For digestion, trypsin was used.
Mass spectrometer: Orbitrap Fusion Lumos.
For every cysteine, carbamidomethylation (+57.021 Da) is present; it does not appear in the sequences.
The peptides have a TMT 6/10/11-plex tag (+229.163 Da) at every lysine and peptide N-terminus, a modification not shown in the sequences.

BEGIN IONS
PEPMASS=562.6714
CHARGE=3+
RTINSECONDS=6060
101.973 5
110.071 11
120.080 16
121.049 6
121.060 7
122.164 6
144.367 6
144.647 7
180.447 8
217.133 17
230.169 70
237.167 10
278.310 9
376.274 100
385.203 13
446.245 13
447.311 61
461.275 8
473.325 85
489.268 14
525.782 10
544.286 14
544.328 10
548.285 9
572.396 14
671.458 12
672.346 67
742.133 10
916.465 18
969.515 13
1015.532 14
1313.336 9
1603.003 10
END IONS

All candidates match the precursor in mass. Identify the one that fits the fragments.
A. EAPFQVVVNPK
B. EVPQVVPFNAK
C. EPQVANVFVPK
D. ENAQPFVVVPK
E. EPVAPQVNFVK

Option D, ENAQPFVVVPK. Tally of matched b and y ions: 3 for A, 2 for B, 4 for C, 9 for D and 1 for E.

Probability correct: 0.99
Fragment ions:
376.274  y1
473.325  y2
230.169  intact tag
672.346  b4
916.465  b6
120.080  immonium F
572.396  y3
1015.532  b7
544.286  b3
671.458  y4
237.167  y2^2+